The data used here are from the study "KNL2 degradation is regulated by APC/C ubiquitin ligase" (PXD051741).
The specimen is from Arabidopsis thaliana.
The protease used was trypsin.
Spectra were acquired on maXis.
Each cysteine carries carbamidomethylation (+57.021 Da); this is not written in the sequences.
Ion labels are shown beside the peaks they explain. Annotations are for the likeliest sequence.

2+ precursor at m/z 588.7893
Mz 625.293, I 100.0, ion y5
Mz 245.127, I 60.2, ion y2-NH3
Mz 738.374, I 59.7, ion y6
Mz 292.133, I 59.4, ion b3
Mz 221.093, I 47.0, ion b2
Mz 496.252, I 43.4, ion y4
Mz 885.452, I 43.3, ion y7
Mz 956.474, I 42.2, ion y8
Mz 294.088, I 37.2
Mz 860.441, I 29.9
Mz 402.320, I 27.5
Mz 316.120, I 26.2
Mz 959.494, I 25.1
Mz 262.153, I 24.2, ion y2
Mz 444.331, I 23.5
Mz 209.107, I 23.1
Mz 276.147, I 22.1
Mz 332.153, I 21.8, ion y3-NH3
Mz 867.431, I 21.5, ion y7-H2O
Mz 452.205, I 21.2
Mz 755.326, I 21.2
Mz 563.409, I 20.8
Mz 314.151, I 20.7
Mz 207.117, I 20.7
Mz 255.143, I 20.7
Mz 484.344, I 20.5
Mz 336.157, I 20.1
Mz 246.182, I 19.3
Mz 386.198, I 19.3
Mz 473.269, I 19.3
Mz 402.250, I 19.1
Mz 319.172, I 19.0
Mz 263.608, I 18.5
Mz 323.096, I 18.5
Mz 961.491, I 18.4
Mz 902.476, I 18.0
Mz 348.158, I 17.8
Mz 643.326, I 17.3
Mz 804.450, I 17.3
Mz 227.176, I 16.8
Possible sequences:
- GYAFLEFSSR (0.99)
Elemental formula: C55H77N13O16; Calculated mass: 1175.5611 Da; Error: +2.5 ppm; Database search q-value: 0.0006